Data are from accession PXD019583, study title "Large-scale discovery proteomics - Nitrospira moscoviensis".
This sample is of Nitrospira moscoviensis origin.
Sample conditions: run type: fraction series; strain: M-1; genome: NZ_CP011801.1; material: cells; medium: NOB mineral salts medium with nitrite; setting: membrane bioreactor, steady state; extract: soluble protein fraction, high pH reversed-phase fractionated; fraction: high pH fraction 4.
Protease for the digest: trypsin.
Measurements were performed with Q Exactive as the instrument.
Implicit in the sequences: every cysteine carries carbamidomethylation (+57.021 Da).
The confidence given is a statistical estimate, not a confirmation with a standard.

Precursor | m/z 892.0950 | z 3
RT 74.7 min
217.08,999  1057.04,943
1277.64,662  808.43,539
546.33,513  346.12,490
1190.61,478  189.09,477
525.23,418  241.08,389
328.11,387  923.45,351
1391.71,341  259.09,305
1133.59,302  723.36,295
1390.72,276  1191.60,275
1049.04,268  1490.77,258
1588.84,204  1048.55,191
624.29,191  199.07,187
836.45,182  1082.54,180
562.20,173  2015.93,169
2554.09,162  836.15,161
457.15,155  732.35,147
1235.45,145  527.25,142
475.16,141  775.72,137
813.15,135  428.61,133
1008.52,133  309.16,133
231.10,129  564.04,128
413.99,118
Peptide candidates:
#1 SEEESPPNTDVVLSGPIDFDAATKR: very strong, 99%
Chemical formula: C114H180N30O44
Monoisotopic mass: 2673.2770 Da
Mass error: -5.2 ppm
Matched intensity: 74%
Bonds covered: 12 of 24
Order not fixed by the main ion series: S1-E2, P7-V12, P16-I17, F19-D20, A21-R25
Annotation: {"189.09": "a2", "199.07": "b2-H2O", "217.08": "b2", "231.10": "internal EE-CO", "241.08": "internal EE-H2O", "259.09": "internal EE", "309.16": "internal PPN", "328.11": "b3-H2O", "346.12": "b3", "457.15": "b4-H2O", "475.16": "b4", "525.23": "internal PPNTD", "527.25": "internal PNTDV", "546.33": "y5", "562.20": "b5", "624.29": "internal PPNTDV", "808.43": "y7", "923.45": "y8", "1008.52": "y19^2+", "1057.04": "y20^2+", "1133.59": "y10", "1190.61": "y11", "1277.64": "y12", "1390.72": "y13", "1391.71": "y13 M+1"}